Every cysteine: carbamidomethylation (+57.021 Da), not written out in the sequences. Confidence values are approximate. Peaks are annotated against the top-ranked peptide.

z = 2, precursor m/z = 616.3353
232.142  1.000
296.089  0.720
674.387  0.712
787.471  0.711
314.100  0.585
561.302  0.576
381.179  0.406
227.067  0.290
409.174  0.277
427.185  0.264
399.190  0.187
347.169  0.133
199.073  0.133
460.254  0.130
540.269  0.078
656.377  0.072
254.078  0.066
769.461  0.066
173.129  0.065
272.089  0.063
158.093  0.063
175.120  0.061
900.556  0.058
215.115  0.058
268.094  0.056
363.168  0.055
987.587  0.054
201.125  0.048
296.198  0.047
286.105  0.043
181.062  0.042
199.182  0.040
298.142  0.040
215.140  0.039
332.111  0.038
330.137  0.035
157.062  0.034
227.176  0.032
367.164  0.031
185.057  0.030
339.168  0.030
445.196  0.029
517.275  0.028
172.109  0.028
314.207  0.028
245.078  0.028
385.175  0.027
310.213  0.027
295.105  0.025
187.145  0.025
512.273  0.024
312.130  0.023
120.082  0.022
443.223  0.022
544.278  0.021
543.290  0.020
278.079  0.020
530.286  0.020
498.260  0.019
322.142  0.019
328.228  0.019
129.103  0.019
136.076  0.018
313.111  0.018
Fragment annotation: y1-NH3 158.093, internal SI-CO 173.129, y1 175.120, internal LT-CO 187.145, internal IL-CO 199.182, internal SI 201.125, y2-NH3 215.115, internal LT 215.140, b2-H2O 227.067, internal IL 227.176, y2 232.142, b2 245.078, internal SIL-H2O 296.198, b3-H2O 314.100, internal SIL 314.207, b3 332.111, y3 347.169, b4-H2O 427.185, y4-NH3 443.223, b4 445.196, y4 460.254, b5-H2O 540.269, y5-H2O 543.290, y5-NH3 544.278, y5 561.302, y6-H2O 656.377, y6 674.387, y7-H2O 769.461, y7 787.471, y8 900.556, y9 987.587
Peptide: [+42.0106]-SDSILLTLDGR (firm)
Chemical formula: C52H90N14O20 | Monoisotopic mass: 1230.6456 Da | Error: +8.5 ppm | Share of listed intensity explained: 67% | Backbone bonds with an ion: 9 of 10 | Species: Homo sapiens | Order taken from the database: S1-D2

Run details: The sample was prepared from Homo sapiens. Enzyme: trypsin. Fragmentation by HCD.